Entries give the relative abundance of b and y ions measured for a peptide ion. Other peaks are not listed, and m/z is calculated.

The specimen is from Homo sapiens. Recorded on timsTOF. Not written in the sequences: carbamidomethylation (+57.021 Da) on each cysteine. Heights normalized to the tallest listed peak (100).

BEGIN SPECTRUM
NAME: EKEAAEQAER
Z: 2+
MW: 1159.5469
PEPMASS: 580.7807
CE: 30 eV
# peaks
'387.19','51' = b3+
'503.26','48' = y4+
'632.30','36' = y5+
'703.34','69' = y6+
'774.37','47' = y7+
'786.36','18' = b7+
'903.42','100' = y8+
END SPECTRUM

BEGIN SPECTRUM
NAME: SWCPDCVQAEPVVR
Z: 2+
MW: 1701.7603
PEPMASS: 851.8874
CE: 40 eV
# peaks
'175.12','7' = y1+
'274.12','37' = b2+
'274.19','10' = y2+
'434.15','89' = b3+
'470.31','100' = y4+
'531.20','9' = b4+
'599.35','45' = y5+
'646.23','12' = b5+
'670.39','57' = y6+
'798.45','95' = y7+
'806.26','21' = b6+
'897.52','46' = y8+
'905.33','22' = b7+
'1033.39','10' = b8+
'1057.55','25' = y9+
'1104.42','9' = b9+
'1172.57','11' = y10+
'1233.47','12' = b10+
'1269.63','79' = y11+
'1429.59','6' = b12+
'1429.66','10' = y12+
'1528.66','7' = b13+
END SPECTRUM

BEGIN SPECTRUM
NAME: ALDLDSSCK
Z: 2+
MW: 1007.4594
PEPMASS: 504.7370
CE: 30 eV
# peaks
'300.16','32' = b3+
'307.14','17' = y2+
'394.18','20' = y3+
'413.24','1' = b4+
'481.21','29' = y4+
'528.27','5' = b5+
'596.23','60' = y5+
'615.30','5' = b6+
'709.32','44' = y6+
'824.35','100' = y7+
'937.43','5' = y8+
END SPECTRUM

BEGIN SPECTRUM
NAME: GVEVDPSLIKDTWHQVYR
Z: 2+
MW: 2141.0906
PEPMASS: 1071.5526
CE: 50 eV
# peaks
'286.14','55' = b3+
'385.21','52' = b4+
'500.24','100' = b5+
'702.37','44' = y5+
'797.40','50' = b8+
'910.49','67' = b9+
'1104.52','7' = y8+
'1153.61','49' = b11+
'1232.62','23' = y9+
END SPECTRUM

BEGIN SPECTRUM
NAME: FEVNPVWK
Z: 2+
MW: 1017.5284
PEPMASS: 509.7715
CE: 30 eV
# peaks
'277.12','57' = b2+
'333.19','51' = y2+
'376.19','9' = b3+
'432.26','2' = y3+
'490.23','32' = b4+
'529.31','70' = y4+
'587.28','40' = b5+
'643.36','48' = y5+
'742.42','100' = y6+
'871.47','30' = y7+
'872.43','14' = b7+
END SPECTRUM

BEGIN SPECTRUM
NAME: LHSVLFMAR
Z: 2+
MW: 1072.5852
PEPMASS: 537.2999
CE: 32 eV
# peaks
'251.15','25' = b2+
'524.26','33' = y4+
'550.33','53' = b5+
'637.35','33' = y5+
'736.42','24' = y6+
'823.45','59' = y7+
'828.44','100' = b7+
END SPECTRUM

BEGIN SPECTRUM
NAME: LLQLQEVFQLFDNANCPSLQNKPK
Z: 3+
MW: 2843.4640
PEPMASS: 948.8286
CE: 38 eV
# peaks
'456.27','100' = y8++
'468.32','81' = b4+
'596.38','41' = b5+
'725.42','38' = b6+
'824.49','42' = b7+
'873.44','52' = y15++
'1011.00','29' = y17++
'1060.53','40' = y18++
'1099.61','38' = b9+
'1125.05','47' = y19++
'1189.08','69' = y20++
'1212.70','36' = b10+
'1245.63','51' = y21++
END SPECTRUM